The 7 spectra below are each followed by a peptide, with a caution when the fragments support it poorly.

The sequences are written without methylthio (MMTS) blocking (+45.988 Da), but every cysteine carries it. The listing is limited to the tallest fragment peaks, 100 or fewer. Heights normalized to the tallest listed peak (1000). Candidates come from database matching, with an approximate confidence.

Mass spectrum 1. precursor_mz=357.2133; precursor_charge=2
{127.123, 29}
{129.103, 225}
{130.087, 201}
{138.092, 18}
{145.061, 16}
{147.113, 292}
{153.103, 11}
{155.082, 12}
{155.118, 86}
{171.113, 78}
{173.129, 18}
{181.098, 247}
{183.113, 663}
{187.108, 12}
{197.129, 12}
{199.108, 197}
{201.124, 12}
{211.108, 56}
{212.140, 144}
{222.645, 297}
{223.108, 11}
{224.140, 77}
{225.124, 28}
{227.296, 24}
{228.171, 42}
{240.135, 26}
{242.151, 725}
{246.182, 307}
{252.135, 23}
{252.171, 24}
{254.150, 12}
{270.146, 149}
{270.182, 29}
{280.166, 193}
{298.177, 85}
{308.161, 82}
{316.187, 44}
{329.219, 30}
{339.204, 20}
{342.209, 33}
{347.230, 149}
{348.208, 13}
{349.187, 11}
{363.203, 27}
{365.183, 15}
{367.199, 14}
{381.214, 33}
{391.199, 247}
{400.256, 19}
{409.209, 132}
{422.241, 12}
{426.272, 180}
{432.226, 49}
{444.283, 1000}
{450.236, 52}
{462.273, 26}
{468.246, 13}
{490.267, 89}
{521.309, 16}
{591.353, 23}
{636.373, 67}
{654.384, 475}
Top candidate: S[Dehydrated]SLPTVK
Estimated probability: 40%
Close rivals: SS[Dehydrated]LPTVK 40%
Positional isomers that this scan does not fully resolve.
Labelled peaks (best match): 129.103 -> y1-18; 130.087 -> y1-17; 147.113 -> y1; 171.113 -> PT-28 internal; 173.129 -> SL-28 internal; 181.098 -> PT-18 internal; 183.113 -> SL-18 internal; 199.108 -> PT internal; 201.124 -> SL internal; 222.645 -> y4^2+; 228.171 -> y2-18; 242.151 -> a3; 246.182 -> y2; 252.135 -> b3-18; 270.146 -> b3; 270.182 -> y5-18^2+; 280.166 -> SLP-18 internal; 298.177 -> SLP internal; 329.219 -> y3-18; 339.204 -> a4; 347.230 -> y3; 348.208 -> precursor-18^2+; 349.187 -> b4-18; 367.199 -> b4; 426.272 -> y4-18; 444.283 -> y4; 450.236 -> b5-18; 468.246 -> b5

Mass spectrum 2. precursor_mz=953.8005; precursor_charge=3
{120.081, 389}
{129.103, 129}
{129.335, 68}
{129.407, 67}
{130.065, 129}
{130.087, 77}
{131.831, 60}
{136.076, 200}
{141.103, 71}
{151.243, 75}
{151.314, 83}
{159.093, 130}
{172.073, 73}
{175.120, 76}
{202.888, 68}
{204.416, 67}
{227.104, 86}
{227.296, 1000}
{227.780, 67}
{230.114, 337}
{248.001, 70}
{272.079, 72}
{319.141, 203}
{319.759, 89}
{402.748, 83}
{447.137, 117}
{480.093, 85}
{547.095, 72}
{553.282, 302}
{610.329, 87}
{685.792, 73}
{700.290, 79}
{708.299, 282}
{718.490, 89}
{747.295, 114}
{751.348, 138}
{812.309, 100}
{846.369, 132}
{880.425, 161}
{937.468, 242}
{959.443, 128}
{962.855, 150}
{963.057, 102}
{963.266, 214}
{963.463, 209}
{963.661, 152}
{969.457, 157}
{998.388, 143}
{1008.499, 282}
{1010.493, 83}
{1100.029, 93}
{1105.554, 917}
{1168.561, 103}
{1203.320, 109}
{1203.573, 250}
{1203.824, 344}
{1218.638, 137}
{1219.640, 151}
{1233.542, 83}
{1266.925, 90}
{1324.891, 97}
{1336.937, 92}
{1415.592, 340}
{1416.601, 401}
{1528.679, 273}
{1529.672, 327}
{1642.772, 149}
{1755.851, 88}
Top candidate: NGFVWHDLSEDDLILPAN[Deamidated]GNEYVLK
Estimated probability: 65%
Close rivals: NGFVWHDLSEDDLILPANGN[Deamidated]EYVLK 15%
Positional isomers that this scan does not fully resolve.
Labelled peaks (best match): 120.081 -> immonium F; 129.103 -> y1-18; 130.087 -> y1-17; 136.076 -> immonium Y; 159.093 -> immonium W; 172.073 -> b2; 319.141 -> b3; 447.137 -> SEDD internal; 553.282 -> y10^2+; 708.299 -> b12^2+; 937.468 -> y8; 969.457 -> b8; 1008.499 -> y9; 1010.493 -> b18-18^2+; 1105.554 -> y10; 1218.638 -> y11; 1219.640 -> y11 M+1; 1415.592 -> b12; 1416.601 -> b12 M+1; 1528.679 -> b13; 1529.672 -> b13 M+1

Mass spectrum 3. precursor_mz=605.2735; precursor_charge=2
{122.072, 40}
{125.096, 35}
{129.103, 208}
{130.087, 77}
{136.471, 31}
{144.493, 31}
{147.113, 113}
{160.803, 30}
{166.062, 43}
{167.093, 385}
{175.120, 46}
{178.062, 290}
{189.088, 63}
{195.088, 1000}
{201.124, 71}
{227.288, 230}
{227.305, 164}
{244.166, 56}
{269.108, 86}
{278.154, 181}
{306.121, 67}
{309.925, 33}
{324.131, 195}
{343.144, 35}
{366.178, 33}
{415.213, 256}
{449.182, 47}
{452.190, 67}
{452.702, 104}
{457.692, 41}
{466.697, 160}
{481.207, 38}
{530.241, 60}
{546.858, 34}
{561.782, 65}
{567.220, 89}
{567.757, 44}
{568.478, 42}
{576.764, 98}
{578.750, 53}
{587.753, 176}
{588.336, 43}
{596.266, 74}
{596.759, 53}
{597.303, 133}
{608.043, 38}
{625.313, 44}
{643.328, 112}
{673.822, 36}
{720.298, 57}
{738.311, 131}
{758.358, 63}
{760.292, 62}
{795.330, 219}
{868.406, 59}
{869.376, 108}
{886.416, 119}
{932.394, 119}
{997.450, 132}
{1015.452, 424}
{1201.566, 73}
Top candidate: GHEQDIDHMK
Estimated probability: 90%
Labelled peaks: 129.103 -> y1-18; 130.087 -> y1-17; 147.113 -> y1; 167.093 -> a2; 195.088 -> b2; 269.108 -> HM internal; 278.154 -> y2; 306.121 -> b3-18; 324.131 -> b3; 366.178 -> IDH internal; 415.213 -> y3; 452.190 -> b4; 457.692 -> b8-18^2+; 466.697 -> b8^2+; 481.207 -> DIDH internal; 530.241 -> y4; 567.220 -> b5; 567.757 -> y9-18^2+; 576.764 -> y9^2+; 596.266 -> precursor-18^2+; 596.759 -> precursor-17^2+; 625.313 -> y5-18; 643.328 -> y5; 758.358 -> y6; 795.330 -> b7; 868.406 -> y7-18; 869.376 -> y7-17; 886.416 -> y7; 932.394 -> b8; 997.450 -> y8-18; 1015.452 -> y8

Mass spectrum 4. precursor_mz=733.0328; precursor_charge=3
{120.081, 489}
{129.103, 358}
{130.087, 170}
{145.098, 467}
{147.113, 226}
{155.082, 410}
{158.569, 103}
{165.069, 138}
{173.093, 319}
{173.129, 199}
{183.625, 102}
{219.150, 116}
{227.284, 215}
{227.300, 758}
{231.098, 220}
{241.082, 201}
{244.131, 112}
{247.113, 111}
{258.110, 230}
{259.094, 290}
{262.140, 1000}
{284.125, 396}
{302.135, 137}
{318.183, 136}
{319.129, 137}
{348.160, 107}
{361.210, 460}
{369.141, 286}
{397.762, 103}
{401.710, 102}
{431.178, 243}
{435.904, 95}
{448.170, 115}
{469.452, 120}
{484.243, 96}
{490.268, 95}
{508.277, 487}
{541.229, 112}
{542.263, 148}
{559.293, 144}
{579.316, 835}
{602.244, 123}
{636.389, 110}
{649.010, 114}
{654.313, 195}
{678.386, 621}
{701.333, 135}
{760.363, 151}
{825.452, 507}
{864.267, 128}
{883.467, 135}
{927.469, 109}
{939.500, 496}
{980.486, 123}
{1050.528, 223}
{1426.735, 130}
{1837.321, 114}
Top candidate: unknown

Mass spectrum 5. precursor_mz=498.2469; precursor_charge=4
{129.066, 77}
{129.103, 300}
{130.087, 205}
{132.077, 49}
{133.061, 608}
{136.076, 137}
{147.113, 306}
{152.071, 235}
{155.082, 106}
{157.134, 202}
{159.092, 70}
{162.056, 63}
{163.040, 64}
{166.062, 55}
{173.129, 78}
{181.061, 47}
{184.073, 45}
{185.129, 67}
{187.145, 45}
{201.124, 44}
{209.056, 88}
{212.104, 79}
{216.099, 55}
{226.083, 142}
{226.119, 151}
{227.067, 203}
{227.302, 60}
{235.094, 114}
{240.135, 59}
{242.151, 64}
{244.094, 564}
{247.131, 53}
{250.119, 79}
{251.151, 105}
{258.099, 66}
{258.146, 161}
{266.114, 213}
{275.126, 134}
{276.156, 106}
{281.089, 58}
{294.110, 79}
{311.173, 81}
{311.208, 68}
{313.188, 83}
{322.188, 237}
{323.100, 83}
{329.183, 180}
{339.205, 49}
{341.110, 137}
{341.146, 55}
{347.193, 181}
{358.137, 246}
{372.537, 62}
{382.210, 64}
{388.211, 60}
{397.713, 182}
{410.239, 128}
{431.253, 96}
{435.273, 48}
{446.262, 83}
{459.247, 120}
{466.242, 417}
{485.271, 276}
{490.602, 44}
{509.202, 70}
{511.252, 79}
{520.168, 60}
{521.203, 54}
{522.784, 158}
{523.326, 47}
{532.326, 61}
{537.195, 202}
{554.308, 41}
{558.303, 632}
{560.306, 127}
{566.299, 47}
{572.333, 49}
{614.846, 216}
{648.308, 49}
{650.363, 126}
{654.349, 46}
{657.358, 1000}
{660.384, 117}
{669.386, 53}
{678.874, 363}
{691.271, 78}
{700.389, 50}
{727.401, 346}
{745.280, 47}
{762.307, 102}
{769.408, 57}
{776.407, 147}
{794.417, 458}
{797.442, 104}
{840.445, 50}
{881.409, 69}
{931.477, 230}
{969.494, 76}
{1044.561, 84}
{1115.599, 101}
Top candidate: no confident match

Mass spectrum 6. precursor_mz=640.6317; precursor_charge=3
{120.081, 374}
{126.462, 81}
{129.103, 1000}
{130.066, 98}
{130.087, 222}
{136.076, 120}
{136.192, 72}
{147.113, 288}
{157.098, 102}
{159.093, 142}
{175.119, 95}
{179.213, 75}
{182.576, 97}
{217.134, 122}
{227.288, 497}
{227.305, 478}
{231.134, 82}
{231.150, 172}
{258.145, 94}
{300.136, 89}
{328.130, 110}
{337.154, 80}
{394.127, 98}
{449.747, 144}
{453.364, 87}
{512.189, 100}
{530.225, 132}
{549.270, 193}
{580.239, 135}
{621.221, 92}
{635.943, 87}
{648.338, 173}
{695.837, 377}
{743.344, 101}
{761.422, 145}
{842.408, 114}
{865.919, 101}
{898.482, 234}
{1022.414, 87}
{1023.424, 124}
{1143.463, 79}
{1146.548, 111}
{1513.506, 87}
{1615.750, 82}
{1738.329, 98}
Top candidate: GVD[Dehydrated]EFPFCVHLVSWEK
Estimated probability: 45%
Close rivals: GVDE[Dehydrated]FPFCVHLVSWEK 45%
Positional isomers that this scan does not fully resolve.
Labelled peaks (best match): 120.081 -> immonium F; 129.103 -> a2; 130.087 -> y1-17; 147.113 -> y1; 157.098 -> b2; 159.093 -> immonium W; 258.145 -> y2-18; 394.127 -> PFC internal; 449.747 -> y7^2+; 530.225 -> b5; 549.270 -> y4; 580.239 -> b10^2+; 648.338 -> y5; 695.837 -> y11^2+; 743.344 -> PFCVHL internal; 761.422 -> y6; 898.482 -> y7; 1022.414 -> b9; 1146.548 -> y9

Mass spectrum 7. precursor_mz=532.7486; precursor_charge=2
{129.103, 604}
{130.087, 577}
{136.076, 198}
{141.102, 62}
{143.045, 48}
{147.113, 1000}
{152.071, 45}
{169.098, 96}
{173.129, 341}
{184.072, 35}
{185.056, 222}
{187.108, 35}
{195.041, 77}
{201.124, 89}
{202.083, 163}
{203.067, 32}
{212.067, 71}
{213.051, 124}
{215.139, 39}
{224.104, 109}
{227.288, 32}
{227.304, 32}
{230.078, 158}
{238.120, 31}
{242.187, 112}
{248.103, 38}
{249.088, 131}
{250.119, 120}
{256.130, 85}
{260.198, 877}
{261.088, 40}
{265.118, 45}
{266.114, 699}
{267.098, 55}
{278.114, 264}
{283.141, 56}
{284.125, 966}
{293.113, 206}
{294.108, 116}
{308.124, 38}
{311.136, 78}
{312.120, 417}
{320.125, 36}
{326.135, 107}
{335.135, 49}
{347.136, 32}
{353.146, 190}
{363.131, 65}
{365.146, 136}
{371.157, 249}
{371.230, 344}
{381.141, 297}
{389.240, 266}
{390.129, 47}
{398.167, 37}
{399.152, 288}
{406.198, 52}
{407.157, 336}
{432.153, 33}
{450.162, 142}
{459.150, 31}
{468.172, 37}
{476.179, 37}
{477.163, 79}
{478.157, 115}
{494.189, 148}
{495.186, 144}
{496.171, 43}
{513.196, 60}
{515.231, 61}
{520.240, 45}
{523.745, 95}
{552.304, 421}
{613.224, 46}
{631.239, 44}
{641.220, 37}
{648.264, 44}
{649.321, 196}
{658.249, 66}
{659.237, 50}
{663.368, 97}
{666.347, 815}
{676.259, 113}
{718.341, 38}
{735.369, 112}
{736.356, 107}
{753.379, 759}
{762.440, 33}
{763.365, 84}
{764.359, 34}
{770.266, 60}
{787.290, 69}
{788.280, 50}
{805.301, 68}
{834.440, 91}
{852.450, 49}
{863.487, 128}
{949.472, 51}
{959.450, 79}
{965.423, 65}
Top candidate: DN[Ammonia-loss]VSNYELK
Estimated probability: 75%
Labelled peaks: 129.103 -> y1-18; 130.087 -> y1-17; 136.076 -> immonium Y; 147.113 -> y1; 169.098 -> VS-18 internal; 184.072 -> SN-18 internal; 185.056 -> a2; 187.108 -> VS internal; 195.041 -> b2-18; 202.083 -> SN internal; 213.051 -> b2; 242.187 -> y2-18; 250.119 -> NY-28 internal; 260.198 -> y2; 265.118 -> YE-28 internal; 278.114 -> NY internal; 284.125 -> a3; 293.113 -> YE internal; 294.108 -> b3-18; 312.120 -> b3; 347.136 -> SNY-18 internal; 365.146 -> SNY internal; 371.157 -> a4; 371.230 -> y3-18; 381.141 -> b4-18; 389.240 -> y3; 398.167 -> N[Ammonia-loss]VSN internal; 399.152 -> b4; 406.198 -> YEL internal; 407.157 -> NYE internal; 494.189 -> SNYE internal; 495.186 -> b5-18; 496.171 -> b5-17; 513.196 -> b5; 520.240 -> NYEL internal; 523.745 -> precursor-18^2+; 552.304 -> y4; 648.264 -> a6; 649.321 -> y5-17; 658.249 -> b6-18; 659.237 -> b6-17; 666.347 -> y5; 676.259 -> b6; 735.369 -> y6-18; 736.356 -> y6-17; 753.379 -> y6; 787.290 -> b7-18; 788.280 -> b7-17; 805.301 -> b7; 834.440 -> y7-18; 852.450 -> y7; 949.472 -> y8

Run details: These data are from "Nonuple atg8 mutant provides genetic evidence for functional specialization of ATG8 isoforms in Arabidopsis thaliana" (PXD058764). This one is from Arabidopsis thaliana. Experimental condition: strain: Col-0; material: seedlings, 7-day-old; extract: streptavidin pull-down of biotinylated proteins, on-bead trypsin digest. Digestion was done with trypsin. Instrument and fragmentation method: Orbitrap Exploris 480, HCD.